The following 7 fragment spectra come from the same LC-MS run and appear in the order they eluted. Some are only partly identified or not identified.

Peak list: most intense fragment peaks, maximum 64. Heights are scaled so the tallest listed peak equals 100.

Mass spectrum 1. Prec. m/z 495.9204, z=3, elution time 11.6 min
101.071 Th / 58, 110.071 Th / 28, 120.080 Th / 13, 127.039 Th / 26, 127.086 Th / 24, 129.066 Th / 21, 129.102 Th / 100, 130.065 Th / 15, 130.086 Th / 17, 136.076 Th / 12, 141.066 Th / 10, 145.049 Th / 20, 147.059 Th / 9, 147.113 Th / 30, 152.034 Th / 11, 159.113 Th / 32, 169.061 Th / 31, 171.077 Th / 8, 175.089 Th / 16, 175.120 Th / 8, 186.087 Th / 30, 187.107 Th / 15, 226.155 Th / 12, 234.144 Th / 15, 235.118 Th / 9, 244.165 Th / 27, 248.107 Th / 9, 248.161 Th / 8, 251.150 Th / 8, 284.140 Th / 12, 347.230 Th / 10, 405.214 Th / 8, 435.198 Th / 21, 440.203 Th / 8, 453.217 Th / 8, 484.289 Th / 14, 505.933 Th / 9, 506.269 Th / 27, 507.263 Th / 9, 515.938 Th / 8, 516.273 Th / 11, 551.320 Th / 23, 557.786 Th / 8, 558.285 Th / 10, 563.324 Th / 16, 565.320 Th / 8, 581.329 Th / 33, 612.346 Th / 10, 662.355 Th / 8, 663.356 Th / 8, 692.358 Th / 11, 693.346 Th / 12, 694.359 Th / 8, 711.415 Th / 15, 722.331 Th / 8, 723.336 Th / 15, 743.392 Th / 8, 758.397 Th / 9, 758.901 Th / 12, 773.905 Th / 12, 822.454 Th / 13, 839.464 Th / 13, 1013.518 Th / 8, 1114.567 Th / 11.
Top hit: GQSVTC[+71.0371]QVQHLSK
Reliability: probable
Runners-up: -
Peak annotations: 101.07 -> imm(Q), 110.07 -> imm(H), 129.10 -> y1-H2O, 130.09 -> y1-NH3, 147.11 -> y1, 169.06 -> b2-NH3, 186.09 -> b2, 234.14 -> y2, 347.23 -> y3, 405.21 -> y10+++, 484.29 -> y4, 507.26 -> y8++, 557.79 -> y9++, 558.29 -> y9++ M+1, 612.35 -> y5, 711.42 -> y6, 822.45 -> y7-NH3, 839.46 -> y7, 1013.52 -> y8, 1114.57 -> y9

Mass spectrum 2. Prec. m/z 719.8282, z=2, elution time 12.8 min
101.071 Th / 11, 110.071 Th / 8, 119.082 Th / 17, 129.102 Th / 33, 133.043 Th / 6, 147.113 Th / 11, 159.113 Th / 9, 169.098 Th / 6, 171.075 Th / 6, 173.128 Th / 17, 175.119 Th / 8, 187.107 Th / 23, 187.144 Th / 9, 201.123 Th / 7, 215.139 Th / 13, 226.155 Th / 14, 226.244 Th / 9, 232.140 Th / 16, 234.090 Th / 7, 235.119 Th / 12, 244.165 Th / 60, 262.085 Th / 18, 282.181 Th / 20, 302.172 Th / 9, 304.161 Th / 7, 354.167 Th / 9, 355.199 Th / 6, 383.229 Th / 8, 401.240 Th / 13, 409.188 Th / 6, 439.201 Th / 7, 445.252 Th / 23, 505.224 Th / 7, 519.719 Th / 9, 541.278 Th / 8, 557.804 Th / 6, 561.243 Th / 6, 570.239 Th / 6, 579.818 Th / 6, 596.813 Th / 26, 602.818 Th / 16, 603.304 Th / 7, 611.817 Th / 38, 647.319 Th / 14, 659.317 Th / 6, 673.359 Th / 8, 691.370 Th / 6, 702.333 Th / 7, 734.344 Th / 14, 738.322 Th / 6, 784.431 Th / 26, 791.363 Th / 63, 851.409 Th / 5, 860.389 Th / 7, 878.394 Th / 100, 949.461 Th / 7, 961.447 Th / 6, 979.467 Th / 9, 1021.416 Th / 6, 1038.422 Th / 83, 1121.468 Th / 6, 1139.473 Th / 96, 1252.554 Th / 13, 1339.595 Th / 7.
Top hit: VSITC[+57.0215]SGSSS[+27.9949]NVGR
Reliability: uncertain
Runners-up: VSITC[+57.0215]SGSS[+27.9949]SNVGR (uncertain)
Peak annotations (first sequence): 133.04 -> imm(C(cam)), 159.11 -> a2, 169.10 -> b2-H2O, 173.13 -> internal SI-CO, 175.12 -> y1, 187.11 -> b2, 187.14 -> internal IT-CO, 201.12 -> internal SI, 215.14 -> internal IT, 232.14 -> y2, 234.09 -> internal TC[+57.0215]-CO, 262.09 -> internal TC[+57.0215], 282.18 -> b3-H2O, 302.17 -> internal SIT, 383.23 -> b4-H2O, 401.24 -> b4, 445.25 -> y4, 519.72 -> y10++, 570.24 -> y11++, 734.34 -> y7, 791.36 -> y8, 860.39 -> y9-H2O, 878.39 -> y9, 1038.42 -> y10, 1121.47 -> y11-H2O, 1139.47 -> y11, 1252.55 -> y12, 1339.60 -> y13

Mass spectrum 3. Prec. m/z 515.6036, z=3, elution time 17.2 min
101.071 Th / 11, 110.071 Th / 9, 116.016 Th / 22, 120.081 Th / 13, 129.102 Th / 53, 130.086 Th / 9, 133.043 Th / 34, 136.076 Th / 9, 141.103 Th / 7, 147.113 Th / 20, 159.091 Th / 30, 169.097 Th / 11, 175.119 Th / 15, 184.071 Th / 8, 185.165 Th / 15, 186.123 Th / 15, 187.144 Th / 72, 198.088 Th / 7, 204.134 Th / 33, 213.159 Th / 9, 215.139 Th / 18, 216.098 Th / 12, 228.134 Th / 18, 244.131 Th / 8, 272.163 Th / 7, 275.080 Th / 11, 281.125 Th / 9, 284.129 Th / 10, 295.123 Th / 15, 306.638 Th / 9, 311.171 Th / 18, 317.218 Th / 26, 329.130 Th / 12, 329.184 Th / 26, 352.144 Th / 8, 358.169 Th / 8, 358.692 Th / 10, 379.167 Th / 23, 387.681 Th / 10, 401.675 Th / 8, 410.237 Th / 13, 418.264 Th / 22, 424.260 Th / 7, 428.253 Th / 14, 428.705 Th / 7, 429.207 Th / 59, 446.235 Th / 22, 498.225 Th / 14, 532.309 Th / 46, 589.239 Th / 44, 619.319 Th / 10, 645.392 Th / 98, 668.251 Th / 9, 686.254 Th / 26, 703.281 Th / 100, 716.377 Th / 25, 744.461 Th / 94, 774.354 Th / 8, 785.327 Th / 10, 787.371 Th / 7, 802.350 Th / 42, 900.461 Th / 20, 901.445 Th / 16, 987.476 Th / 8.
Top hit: TIGVWSPSPPSC[+57.0215]KK via the M+1 peak
Reliability: probable
Runners-up: -
Peak annotations: 129.10 -> y1-H2O, 130.09 -> y1-NH3, 133.04 -> imm(C(cam)), 147.11 -> y1, 159.09 -> imm(W), 187.14 -> a2, 215.14 -> b2, 272.16 -> b3, 358.69 -> y6++, 619.32 -> y5, 716.38 -> y6, 900.46 -> y8

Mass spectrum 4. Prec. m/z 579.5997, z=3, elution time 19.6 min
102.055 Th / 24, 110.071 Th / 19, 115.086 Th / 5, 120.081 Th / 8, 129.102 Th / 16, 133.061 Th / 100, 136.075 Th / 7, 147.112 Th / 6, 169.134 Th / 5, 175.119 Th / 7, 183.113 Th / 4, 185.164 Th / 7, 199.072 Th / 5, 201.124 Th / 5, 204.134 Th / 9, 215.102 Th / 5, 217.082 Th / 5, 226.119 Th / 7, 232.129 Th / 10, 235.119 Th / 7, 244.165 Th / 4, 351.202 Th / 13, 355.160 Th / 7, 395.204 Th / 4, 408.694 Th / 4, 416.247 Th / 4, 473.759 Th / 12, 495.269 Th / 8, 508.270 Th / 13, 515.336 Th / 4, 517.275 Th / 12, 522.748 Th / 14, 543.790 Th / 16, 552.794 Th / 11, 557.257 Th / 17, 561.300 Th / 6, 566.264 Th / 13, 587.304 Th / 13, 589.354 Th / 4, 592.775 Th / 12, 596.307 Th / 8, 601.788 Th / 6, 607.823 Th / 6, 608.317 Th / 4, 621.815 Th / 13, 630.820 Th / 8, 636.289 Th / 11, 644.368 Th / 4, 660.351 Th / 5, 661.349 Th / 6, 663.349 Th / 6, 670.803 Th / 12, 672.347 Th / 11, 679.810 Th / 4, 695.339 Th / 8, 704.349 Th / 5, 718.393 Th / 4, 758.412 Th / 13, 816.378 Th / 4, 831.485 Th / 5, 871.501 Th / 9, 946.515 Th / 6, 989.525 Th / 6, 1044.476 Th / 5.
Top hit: IRIS[+79.9663]HELDSASSEVN
Reliability: probable
Runners-up: -
Peak annotations: 102.06 -> imm(E), 110.07 -> imm(H), 133.06 -> y1, 199.07 -> internal SE-H2O, 215.10 -> y2-NH3, 217.08 -> internal SE, 232.13 -> y2, 408.69 -> b6++, 416.25 -> b7-H3PO4++, 473.76 -> b8-H3PO4++, 517.28 -> b9-H3PO4++, 522.75 -> b8++, 552.79 -> b10-H3PO4++, 557.26 -> b9-H2O++, 566.26 -> b9++, 589.35 -> b5-H3PO4, 592.78 -> b10-H2O++, 596.31 -> b11-H3PO4++, 601.79 -> b10++, 636.29 -> b11-H2O++, 679.81 -> b12-H2O++, 704.35 -> b13-H3PO4++, 718.39 -> b6-H3PO4, 816.38 -> b6, 831.49 -> b7-H3PO4, 946.52 -> b8-H3PO4, 1044.48 -> b8

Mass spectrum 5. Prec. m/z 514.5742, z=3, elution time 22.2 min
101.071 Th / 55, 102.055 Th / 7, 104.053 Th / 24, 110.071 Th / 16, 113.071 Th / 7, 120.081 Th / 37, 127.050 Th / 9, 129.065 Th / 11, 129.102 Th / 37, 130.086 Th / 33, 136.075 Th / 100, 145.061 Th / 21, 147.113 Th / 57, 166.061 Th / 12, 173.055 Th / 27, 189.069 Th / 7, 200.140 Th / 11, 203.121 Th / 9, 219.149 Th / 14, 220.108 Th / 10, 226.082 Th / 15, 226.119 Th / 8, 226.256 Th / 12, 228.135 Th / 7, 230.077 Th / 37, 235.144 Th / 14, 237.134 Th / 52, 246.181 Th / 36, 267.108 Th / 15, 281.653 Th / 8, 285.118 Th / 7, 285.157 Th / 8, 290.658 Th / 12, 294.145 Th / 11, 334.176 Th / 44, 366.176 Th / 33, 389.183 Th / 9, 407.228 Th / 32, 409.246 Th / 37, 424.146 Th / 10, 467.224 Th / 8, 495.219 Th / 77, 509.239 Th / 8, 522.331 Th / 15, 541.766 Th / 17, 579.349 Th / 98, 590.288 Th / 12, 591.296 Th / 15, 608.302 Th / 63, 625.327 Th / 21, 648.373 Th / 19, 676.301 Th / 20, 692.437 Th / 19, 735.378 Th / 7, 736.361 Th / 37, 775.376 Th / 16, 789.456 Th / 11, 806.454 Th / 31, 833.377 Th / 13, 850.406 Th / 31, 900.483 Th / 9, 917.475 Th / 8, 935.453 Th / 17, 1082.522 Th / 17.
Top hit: DGGMVFEAGRDPYK
Reliability: secure
Runners-up: -
Peak annotations: 102.06 -> imm(E), 104.05 -> imm(M), 120.08 -> imm(F), 129.10 -> y1-H2O, 130.09 -> y1-NH3, 136.08 -> imm(Y), 145.06 -> a2, 147.11 -> y1, 173.06 -> b2, 230.08 -> b3, 407.23 -> y3, 541.77 -> y9++, 591.30 -> y10++, 735.38 -> y6, 935.45 -> y8, 1082.52 -> y9

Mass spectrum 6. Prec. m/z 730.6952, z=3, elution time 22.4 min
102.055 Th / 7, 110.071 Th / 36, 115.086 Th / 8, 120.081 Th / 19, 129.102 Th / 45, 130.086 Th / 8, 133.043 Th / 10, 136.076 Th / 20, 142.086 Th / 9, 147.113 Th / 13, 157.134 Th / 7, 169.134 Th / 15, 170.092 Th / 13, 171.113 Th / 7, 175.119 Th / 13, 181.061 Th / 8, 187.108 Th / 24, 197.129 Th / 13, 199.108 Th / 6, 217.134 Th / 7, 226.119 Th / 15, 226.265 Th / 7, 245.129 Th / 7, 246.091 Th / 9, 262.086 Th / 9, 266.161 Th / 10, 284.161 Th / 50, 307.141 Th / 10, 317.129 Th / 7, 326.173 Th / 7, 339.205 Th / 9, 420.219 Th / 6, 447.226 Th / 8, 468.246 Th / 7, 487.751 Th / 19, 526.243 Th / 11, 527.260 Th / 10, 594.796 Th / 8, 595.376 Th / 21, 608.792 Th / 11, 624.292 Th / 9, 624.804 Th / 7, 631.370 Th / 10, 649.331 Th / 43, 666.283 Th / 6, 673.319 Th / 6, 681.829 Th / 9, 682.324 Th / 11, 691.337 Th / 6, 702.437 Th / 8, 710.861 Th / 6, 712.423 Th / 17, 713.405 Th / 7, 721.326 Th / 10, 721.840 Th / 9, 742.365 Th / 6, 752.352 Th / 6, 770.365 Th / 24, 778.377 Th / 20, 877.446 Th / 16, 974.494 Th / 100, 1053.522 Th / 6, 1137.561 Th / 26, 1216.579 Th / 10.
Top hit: HKEMPFPK[+58.0055]YPVEPFTER
Reliability: favoured
Runners-up: -
Peak annotations: 102.06 -> imm(E), 110.07 -> imm(H), 120.08 -> imm(F), 136.08 -> imm(Y), 169.13 -> internal PV-CO, 175.12 -> y1, 197.13 -> internal PV, 217.13 -> internal PF-CO, 245.13 -> internal PF, 266.16 -> b2, 284.16 -> internal PK[+58.0055], 326.17 -> internal PVE, 447.23 -> internal PK[+58.0055]Y, 487.75 -> y8++, 526.24 -> b4, 527.26 -> b8++, 608.79 -> b9++, 649.33 -> y5, 710.86 -> y11++, 742.37 -> a6, 752.35 -> b6-H2O, 770.37 -> b6, 778.38 -> y6, 877.45 -> y7, 974.49 -> y8, 1053.52 -> b8, 1137.56 -> y9, 1216.58 -> b9

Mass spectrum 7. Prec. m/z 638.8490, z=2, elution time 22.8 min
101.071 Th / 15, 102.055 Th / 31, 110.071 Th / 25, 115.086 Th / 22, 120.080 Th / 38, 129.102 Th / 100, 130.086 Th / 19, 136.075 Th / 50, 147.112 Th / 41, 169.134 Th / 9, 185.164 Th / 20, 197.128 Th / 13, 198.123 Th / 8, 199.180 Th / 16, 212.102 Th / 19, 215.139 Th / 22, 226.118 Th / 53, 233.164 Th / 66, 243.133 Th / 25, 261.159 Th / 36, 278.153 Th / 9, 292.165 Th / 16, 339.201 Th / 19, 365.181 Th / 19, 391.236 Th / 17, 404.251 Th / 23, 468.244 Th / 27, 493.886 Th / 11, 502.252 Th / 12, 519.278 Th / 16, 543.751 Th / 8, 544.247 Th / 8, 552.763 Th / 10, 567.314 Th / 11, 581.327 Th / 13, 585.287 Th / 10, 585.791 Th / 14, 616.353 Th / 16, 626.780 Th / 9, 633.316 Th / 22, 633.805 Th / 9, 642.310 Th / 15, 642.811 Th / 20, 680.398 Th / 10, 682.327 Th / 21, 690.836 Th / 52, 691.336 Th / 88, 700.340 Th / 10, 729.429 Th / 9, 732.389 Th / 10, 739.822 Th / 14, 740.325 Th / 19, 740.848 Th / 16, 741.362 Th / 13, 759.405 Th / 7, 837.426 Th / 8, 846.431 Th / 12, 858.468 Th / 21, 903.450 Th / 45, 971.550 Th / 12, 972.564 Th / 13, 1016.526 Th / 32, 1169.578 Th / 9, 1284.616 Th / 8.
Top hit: IFIGNVNN[+0.9840]SGLK
Reliability: probable
Runners-up: IFIGNVN[+0.9840]NSGLK (outside chance)
Peak annotations (first sequence): 120.08 -> imm(F), 129.10 -> y1-H2O, 130.09 -> y1-NH3, 147.11 -> y1, 233.16 -> a2, 261.16 -> b2, 404.25 -> y4, 502.25 -> y5-NH3, 519.28 -> y5, 633.32 -> y6, 732.39 -> y7, 846.43 -> y8, 903.45 -> y9, 1016.53 -> y10

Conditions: enzyme=trypsin. Measurements were performed with Orbitrap Exploris 480 as the instrument.